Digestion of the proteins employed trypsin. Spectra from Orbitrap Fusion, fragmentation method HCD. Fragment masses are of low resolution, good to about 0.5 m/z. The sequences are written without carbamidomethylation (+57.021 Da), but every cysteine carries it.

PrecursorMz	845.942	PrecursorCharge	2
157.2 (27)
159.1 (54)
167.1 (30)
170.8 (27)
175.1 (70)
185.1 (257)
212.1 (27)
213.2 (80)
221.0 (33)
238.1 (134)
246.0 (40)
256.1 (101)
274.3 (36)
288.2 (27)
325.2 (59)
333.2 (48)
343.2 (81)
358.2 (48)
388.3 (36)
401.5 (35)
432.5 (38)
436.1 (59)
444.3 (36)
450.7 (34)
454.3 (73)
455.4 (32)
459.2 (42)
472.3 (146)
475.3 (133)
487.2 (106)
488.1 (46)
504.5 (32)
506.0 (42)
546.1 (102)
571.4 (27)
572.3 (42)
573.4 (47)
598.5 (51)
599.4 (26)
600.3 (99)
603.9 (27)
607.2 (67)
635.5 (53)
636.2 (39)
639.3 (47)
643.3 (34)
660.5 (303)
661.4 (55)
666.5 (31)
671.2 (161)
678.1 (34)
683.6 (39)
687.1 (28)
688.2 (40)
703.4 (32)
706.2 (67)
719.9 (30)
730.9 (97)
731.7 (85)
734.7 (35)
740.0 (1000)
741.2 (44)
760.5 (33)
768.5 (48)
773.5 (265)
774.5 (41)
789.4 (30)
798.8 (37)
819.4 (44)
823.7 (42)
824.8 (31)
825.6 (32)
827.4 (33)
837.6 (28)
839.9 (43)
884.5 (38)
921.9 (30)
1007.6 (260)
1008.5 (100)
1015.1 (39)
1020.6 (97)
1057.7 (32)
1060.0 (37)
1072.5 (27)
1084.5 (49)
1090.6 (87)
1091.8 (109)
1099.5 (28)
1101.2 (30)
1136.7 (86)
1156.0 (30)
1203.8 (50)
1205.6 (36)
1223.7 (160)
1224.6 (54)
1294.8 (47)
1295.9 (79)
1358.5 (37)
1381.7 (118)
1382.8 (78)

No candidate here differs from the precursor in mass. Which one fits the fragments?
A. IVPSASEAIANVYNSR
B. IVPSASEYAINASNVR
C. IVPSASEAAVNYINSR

Option B, IVPSASEYAINASNVR.

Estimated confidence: very high, 99%
Fragment ions: y14++ at 740.0, y6 at 660.5, y7 at 773.5, y9 at 1007.6, a2 at 185.1, y11 at 1223.7, y4 at 475.3, y13 at 1381.7, y9 13C at 1008.5, y14-H2O++ at 730.9, y10 at 1136.7, b2 at 213.2, y13 13C at 1382.8, y1 at 175.1, y6 13C at 661.4, y11 13C at 1224.6, y12 at 1294.8, a8 at 819.4, y7 13C at 774.5, y11-H2O at 1205.6, y2 at 274.3, y3 at 388.3, b7-H2O at 666.5, y1-H2O at 157.2